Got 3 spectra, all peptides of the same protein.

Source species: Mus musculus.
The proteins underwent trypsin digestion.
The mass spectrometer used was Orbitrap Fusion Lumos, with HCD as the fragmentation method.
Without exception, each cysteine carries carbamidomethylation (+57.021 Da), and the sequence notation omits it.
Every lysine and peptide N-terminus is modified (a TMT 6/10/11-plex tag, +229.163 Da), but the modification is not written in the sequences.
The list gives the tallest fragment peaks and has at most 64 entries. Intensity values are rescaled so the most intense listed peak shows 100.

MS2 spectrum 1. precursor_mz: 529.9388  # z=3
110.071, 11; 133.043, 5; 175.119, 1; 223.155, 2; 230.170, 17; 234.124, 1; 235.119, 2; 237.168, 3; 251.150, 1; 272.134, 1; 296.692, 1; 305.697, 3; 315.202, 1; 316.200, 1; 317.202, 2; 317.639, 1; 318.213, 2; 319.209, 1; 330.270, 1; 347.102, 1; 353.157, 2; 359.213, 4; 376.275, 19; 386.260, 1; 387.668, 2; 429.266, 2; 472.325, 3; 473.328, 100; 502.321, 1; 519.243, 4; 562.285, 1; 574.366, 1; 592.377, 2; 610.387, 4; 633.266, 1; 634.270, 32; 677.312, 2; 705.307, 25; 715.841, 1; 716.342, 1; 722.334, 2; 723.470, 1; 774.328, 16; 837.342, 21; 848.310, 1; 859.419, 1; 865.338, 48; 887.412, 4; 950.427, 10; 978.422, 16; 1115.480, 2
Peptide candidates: {"ECDACLHPK": 0.99}
Matched peaks:
110.071 imm(H)
133.043 imm(C(cam))
223.155 int(LH-CO)
230.170 whole tag
235.119 int(HP)
237.168 y2++
251.150 int(LH)
305.697 y3++
347.102 int(CDA)
359.213 b1
376.275 y1
473.328 y2
519.243 b2
592.377 y3-H2O
610.387 y3
634.270 b3
677.312 a4
705.307 b4
723.470 y4
837.342 a5
865.338 b5
950.427 a6
978.422 b6
1115.480 b7

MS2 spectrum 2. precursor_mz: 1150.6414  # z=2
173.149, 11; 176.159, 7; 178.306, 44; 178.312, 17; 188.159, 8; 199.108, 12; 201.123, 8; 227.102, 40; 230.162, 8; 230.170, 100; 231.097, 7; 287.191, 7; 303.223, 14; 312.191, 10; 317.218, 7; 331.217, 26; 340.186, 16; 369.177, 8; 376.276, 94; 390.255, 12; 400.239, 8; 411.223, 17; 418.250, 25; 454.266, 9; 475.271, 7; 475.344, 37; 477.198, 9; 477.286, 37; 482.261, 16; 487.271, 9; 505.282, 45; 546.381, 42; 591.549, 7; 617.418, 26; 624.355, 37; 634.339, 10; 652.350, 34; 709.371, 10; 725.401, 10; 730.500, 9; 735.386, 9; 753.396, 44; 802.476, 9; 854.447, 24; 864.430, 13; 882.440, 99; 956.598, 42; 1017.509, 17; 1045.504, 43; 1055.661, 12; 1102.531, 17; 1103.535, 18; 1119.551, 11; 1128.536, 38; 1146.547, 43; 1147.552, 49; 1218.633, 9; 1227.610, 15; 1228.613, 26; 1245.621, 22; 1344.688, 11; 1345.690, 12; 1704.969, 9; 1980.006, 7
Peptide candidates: {"TSSFTEYTVVPEIAAVK": 0.99}
Matched peaks:
199.108 int(PE-CO)
201.123 int(TV)
227.102 int(PE)
230.170 whole tag
231.097 int(TE)
303.223 a1
331.217 b1
340.186 int(PEI)
376.276 y1
390.255 a2
400.239 b2-H2O
411.223 int(PEIA)
418.250 b2
475.344 y2
477.286 a3
482.261 int(PEIAA)
487.271 b3-H2O
505.282 b3
546.381 y3
617.418 y4
624.355 a4
634.339 b4-H2O
652.350 b4
725.401 a5
730.500 y5
735.386 b5-H2O
753.396 b5
854.447 a6
864.430 b6-H2O
882.440 b6
956.598 y7
1017.509 a7
1045.504 b7
1055.661 y8
1128.536 b8-H2O
1146.547 b8
1147.552 b8 isotope
1227.610 b9-H2O
1245.621 b9
1344.688 b10
1345.690 b10 isotope

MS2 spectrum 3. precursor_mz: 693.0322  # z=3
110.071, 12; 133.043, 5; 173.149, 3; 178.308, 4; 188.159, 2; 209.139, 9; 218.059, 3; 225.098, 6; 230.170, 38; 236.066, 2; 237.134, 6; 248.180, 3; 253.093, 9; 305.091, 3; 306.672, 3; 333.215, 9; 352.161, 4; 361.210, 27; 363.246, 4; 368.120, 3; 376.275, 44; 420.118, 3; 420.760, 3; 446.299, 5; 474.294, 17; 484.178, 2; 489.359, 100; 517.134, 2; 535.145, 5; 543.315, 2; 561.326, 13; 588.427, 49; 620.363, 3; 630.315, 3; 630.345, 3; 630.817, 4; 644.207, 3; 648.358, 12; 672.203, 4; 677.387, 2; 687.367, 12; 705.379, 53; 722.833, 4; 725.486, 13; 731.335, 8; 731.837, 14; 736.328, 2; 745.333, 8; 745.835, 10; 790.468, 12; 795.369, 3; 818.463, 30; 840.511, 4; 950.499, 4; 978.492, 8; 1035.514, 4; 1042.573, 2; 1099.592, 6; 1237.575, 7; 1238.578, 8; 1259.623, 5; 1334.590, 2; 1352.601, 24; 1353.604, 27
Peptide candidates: {"MISSGICGSDDHVLK": 0.99}
Matched peaks:
110.071 imm(H)
133.043 imm(C(cam))
209.139 int(HV-CO)
218.059 int(CG)
225.098 int(DH-CO)
230.170 whole tag
237.134 int(HV)
253.093 int(DH)
305.091 int(CGS)
333.215 a1
352.161 int(DHV)
361.210 b1
363.246 y4++
368.120 int(DDH)
376.275 y1
420.118 int(CGSD)
420.760 y5++
446.299 a2
474.294 b2
489.359 y2
543.315 b3-H2O
561.326 b3
588.427 y3
620.363 a4
630.315 y9++
630.345 b4-H2O
630.817 y9++ isotope
648.358 b4
677.387 a5
705.379 b5
725.486 y4
736.328 b12-H2O++
745.333 b12++
745.835 b12++ isotope
790.468 a6
818.463 b6
840.511 y5
950.499 a7
978.492 b7
1035.514 b8
1042.573 y7
1099.592 y8
1237.575 b10
1238.578 b10 isotope
1259.623 y9
1334.590 b11-H2O
1352.601 b11
1353.604 b11 isotope

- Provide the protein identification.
  Alcohol dehydrogenase 6A (class V) (Adh6a, E9Q5Z6).

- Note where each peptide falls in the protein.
  MISSGICGSDDHVLK (41-55), ECDACLHPK (100-108), TSSFTEYTVVPEIAAVK (144-160).

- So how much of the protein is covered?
  41 of 375 residues (11%).